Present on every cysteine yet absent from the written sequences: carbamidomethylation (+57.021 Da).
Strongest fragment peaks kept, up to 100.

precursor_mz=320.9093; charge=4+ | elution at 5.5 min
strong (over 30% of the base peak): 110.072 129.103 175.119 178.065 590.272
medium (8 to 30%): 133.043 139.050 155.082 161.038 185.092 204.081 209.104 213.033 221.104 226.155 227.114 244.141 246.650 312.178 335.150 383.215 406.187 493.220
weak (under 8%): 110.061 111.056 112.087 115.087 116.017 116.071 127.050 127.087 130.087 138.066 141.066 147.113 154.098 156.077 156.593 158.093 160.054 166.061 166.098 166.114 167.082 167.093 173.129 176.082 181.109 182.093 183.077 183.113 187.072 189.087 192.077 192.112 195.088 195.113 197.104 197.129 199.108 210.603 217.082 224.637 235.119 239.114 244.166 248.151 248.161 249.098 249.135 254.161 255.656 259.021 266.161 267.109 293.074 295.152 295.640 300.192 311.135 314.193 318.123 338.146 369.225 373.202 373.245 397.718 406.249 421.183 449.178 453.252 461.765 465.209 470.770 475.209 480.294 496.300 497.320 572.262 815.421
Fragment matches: 175.119 -> y1, 335.150 -> y2, 406.187 -> y3, 493.220 -> y4, 590.272 -> y5, 295.640 -> y5++, 815.421 -> y7, 158.093 -> y1-NH3, 318.123 -> y2-NH3, 475.209 -> y4-H2O, 572.262 -> y5-H2O, 182.093 -> b2-H2O, 183.077 -> b2-NH3, 311.135 -> b3-H2O, 449.178 -> b4-NH3, 338.146 -> internal AEH, 110.072 -> imm(H), 112.087 -> imm(R-NH3), 133.043 -> imm(C(cam))
Suggested sequence: QAEHPKPSACR - 0.99
Elemental formula: C52H85N19O17S
Calculated monoisotopic mass: 1279.6092 Da
Explained intensity: 32%
Cleavages seen: 6 of 10
Residues whose order the peaks leave open: Q1-H4, P5-K6

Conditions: The origin of the sample is Mus musculus. Proteomic comparison of isolated lung alveolar type 2 cells from postnatal day 21 mice. Mice carry the surfactant protein C I73T knock-in mutation, with or without AT2-specific Emc3 deletion, and are compared with controls. The aim is to see how Emc3 loss changes the proteome altered by the mutation. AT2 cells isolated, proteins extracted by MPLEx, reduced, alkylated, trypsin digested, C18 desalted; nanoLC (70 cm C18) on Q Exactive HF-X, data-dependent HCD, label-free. Sample details: strain: C57BL/6J; material: isolated lung alveolar type 2 cells; genotype: wild type (WT/CreERT). Digestion of the proteins employed trypsin. Spectra were acquired by HCD fragmentation.